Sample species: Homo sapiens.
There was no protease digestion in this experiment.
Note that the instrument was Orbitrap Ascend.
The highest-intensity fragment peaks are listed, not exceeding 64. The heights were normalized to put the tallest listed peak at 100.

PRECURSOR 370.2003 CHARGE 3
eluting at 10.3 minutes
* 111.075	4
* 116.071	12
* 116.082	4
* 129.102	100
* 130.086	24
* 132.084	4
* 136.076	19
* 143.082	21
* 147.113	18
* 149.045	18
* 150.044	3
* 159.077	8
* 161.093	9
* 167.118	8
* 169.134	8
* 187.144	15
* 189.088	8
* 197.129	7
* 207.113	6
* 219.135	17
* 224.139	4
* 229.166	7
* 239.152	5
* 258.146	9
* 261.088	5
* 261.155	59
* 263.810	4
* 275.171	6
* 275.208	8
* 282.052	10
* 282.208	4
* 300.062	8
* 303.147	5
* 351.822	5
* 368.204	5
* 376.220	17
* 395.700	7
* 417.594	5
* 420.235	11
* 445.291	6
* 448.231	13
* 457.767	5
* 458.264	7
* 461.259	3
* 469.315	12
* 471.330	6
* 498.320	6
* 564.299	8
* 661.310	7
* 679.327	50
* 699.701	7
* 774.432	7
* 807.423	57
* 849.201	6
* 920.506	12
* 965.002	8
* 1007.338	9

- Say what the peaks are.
  147.113 y1, 275.171 y2, 376.220 y3, 564.299 y5, 679.327 y6, 807.423 y7, 920.506 y8, 189.088 b2, 129.102 y1-18, 130.086 y1-17, 258.146 y2-17, 661.310 y6-18, 395.700 y7-17^2, 161.093 a2, 458.264 internal TIKD

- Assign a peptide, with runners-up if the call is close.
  {"STIKDSTTQK": "99%"}